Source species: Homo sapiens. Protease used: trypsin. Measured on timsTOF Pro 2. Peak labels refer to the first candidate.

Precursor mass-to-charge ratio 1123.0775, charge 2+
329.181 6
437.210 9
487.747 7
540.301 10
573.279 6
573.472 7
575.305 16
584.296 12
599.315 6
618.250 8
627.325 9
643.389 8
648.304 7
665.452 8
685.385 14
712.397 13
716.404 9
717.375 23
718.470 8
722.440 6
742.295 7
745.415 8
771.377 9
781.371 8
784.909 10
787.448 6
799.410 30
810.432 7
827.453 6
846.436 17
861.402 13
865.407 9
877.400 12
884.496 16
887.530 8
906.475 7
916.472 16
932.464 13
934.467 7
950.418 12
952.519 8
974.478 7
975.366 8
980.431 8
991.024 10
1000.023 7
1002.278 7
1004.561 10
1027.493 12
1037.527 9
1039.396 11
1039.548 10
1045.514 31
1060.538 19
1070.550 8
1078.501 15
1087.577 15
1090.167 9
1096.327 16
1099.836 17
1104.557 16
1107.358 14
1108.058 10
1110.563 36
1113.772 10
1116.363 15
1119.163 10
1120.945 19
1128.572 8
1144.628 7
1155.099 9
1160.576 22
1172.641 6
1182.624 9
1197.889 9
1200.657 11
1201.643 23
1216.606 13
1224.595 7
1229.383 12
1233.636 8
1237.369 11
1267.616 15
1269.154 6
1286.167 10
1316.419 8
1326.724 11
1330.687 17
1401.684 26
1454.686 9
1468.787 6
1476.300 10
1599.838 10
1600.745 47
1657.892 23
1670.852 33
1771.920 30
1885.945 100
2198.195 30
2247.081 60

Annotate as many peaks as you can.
[(575.305, "y6"), (717.375, "y8"), (916.472, "y10"), (1045.514, "y11"), (540.301, "b5"), (627.325, "b6"), (827.453, "b8"), (974.478, "b9"), (1087.577, "b10"), (1200.657, "b11"), (1599.838, "b15"), (1670.852, "b16"), (1771.920, "b17"), (1885.945, "b19"), (1027.493, "y11-H2O"), (1401.684, "y14-NH3"), (1182.624, "b11-H2O"), (329.181, "int(TGGI)")]

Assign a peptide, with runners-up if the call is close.
LISPESTVM[Oxidation]LLEAQAATGGIID
Confidence: firm, 99%

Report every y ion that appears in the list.
y6, y8, y10 and y11.